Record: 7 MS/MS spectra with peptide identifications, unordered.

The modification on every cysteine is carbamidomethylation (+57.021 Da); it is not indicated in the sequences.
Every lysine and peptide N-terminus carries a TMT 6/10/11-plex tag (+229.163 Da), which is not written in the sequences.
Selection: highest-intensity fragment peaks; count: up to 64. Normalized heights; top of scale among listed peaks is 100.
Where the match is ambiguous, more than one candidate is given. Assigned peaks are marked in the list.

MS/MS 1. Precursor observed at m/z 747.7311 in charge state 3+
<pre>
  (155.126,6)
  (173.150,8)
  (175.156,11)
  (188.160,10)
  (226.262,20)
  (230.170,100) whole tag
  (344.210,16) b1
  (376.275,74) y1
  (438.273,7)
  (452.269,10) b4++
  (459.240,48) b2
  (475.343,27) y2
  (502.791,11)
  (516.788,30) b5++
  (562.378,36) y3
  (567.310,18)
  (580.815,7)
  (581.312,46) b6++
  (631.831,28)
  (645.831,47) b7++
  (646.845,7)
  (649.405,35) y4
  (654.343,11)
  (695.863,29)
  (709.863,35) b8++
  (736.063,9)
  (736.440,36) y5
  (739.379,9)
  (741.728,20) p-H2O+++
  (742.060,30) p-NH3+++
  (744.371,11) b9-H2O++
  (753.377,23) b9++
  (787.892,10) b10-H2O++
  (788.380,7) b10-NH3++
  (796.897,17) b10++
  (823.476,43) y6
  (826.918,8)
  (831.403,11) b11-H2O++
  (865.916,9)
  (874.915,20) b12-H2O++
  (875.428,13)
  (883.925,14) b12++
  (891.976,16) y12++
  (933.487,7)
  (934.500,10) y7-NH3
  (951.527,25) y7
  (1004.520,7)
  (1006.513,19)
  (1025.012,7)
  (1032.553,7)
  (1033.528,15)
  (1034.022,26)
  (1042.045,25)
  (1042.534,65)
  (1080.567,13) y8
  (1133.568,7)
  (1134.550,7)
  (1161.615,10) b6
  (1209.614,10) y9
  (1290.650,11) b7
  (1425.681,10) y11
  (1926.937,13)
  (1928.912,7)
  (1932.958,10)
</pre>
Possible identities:
1) NDKSEEEQSSSSVK	almost certain, 99%
Monoisotopic mass: 2240.1741 Da
Intensity explained: 66%
Stretches of unproven order: none

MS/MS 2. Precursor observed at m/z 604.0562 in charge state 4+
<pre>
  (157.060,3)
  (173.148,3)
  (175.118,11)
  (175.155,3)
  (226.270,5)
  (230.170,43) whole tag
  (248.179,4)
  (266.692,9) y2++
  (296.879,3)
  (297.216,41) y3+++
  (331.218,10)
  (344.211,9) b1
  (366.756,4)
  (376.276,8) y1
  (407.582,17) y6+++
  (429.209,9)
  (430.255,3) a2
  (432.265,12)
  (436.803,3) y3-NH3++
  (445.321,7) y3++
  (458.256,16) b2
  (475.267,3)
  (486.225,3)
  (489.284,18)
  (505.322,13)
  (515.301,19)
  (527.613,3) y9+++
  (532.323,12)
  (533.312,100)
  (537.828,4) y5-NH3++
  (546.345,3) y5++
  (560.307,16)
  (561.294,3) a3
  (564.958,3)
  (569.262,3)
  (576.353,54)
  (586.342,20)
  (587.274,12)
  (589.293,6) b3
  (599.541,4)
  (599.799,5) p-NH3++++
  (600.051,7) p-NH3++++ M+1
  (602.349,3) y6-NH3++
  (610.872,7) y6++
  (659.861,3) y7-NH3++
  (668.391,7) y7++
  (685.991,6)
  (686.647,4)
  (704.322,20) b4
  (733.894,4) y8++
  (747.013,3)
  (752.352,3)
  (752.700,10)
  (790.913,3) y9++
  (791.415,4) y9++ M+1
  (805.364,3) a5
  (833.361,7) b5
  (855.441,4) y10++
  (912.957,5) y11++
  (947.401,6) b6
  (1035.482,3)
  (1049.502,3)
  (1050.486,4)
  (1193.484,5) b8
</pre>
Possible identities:
1) NNMDENMDESDKRK	almost certain, 99%
Monoisotopic mass: 2412.1982 Da
Intensity explained: 41%
Stretches of unproven order: S10-D11

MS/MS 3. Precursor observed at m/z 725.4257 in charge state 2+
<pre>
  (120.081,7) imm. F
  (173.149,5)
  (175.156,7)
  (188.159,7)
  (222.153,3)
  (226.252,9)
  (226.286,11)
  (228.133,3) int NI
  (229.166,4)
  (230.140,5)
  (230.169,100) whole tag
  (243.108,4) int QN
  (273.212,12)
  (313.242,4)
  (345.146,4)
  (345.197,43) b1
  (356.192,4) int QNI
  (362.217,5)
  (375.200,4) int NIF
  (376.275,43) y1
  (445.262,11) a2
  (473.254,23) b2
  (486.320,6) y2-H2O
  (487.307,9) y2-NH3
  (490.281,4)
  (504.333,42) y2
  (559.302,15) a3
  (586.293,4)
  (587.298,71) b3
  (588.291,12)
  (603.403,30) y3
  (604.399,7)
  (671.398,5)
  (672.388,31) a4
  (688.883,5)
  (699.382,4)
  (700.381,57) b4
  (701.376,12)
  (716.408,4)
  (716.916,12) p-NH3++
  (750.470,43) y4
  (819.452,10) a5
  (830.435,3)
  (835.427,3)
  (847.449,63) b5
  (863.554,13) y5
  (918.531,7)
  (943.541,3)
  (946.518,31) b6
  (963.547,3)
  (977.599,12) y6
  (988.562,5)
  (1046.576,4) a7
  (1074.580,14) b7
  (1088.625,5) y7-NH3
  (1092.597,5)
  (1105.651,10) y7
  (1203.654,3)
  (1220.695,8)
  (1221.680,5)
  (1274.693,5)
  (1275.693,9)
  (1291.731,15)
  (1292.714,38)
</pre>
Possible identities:
1) DQNIFVQK	almost certain, 99%
Monoisotopic mass: 1448.8393 Da
Intensity explained: 74%
Stretches of unproven order: none

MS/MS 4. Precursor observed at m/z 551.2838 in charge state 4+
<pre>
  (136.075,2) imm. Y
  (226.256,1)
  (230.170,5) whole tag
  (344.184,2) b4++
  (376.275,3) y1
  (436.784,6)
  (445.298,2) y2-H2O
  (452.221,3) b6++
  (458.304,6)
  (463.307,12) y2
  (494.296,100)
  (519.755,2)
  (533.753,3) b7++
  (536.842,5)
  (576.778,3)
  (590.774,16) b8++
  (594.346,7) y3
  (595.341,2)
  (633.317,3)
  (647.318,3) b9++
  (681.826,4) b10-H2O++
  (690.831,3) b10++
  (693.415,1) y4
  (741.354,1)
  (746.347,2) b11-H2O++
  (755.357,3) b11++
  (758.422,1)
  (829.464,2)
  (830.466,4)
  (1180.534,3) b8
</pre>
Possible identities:
1) GREDESYNISEVMSK	almost certain, 99%
Monoisotopic mass: 2201.1040 Da
Intensity explained: 35%
Stretches of unproven order: G1-D4, E5-S6

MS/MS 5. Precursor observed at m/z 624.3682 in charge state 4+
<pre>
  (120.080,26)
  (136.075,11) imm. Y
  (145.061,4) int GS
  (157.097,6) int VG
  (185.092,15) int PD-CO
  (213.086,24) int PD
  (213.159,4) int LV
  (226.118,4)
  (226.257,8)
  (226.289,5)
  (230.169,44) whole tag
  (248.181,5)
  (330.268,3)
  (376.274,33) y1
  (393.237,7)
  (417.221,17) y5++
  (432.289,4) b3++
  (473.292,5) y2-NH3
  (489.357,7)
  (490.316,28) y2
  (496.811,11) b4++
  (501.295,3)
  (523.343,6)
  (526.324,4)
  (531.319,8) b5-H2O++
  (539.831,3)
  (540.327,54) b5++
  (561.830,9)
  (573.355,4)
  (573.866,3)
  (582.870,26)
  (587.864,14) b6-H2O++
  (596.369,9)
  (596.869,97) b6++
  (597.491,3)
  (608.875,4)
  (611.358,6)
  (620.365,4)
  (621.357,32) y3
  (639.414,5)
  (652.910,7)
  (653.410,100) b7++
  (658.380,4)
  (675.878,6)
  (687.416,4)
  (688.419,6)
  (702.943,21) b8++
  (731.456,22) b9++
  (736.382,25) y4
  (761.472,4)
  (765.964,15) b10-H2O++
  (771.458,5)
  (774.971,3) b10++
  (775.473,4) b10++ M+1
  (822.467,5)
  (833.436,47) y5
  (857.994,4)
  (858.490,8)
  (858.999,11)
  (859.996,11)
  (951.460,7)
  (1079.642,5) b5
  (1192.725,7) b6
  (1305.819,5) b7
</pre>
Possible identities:
1) KLYESLLVGSLPDMNK	almost certain, 99%
Monoisotopic mass: 2493.4485 Da
Intensity explained: 74%
Stretches of unproven order: K1-Y3

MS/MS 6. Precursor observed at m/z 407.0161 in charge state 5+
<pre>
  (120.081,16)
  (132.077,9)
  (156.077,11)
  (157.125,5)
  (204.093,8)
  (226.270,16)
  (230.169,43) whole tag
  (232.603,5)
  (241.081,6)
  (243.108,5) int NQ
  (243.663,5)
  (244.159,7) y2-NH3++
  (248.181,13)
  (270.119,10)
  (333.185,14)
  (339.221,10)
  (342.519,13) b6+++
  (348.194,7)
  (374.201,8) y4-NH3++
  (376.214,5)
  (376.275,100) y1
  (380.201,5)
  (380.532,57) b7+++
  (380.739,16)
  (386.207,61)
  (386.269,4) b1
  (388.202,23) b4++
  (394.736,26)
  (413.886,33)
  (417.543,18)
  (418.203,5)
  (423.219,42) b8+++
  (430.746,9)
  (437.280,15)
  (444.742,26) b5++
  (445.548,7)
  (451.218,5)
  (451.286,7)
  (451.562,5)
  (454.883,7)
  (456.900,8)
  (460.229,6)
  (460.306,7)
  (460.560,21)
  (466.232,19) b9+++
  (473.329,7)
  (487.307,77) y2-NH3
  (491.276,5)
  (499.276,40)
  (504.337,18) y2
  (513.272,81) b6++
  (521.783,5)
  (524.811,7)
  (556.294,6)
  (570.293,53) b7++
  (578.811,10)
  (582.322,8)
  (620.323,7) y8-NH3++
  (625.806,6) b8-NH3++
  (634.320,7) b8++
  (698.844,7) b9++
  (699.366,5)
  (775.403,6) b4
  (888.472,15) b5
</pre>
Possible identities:
1) RMEELHNQEMQK	almost certain, 99%
Monoisotopic mass: 2030.0443 Da
Intensity explained: 56%
Stretches of unproven order: M2-E4

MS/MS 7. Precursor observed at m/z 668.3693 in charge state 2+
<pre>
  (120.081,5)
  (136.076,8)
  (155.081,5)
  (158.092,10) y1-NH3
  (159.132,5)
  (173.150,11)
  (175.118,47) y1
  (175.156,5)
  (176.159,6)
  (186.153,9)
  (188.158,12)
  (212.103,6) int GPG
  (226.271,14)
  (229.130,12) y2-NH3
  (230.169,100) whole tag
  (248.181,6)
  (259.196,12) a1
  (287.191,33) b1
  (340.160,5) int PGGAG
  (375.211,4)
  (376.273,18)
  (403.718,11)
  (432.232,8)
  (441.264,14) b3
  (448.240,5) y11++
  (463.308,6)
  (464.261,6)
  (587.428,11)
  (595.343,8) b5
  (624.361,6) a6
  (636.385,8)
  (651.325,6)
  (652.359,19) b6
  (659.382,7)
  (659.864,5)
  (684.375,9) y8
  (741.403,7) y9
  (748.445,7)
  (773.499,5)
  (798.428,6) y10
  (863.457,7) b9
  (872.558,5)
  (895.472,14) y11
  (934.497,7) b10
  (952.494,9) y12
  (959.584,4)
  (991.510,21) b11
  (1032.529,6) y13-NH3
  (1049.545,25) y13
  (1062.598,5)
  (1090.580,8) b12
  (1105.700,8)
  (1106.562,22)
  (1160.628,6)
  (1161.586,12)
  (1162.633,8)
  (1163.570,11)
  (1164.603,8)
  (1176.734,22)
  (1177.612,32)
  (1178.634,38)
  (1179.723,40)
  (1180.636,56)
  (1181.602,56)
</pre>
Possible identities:
1) GPGPGGPGGAGVAR	almost certain, 99%
Monoisotopic mass: 1334.7258 Da
Intensity explained: 43%
Stretches of unproven order: P7-G9

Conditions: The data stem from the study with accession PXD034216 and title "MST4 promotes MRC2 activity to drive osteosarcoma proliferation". The sample was sourced from Homo sapiens. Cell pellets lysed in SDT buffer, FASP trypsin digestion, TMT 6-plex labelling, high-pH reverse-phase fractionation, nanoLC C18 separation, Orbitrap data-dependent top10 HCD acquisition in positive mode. Recorded for this sample: strain: SaOS-2; material: osteosarcoma cells; tmt mix: MST4 overexpression and empty vector control, three replicates each. Digestion of the proteins employed trypsin. Acquisition details: instrument Orbitrap Fusion, fragmentation HCD.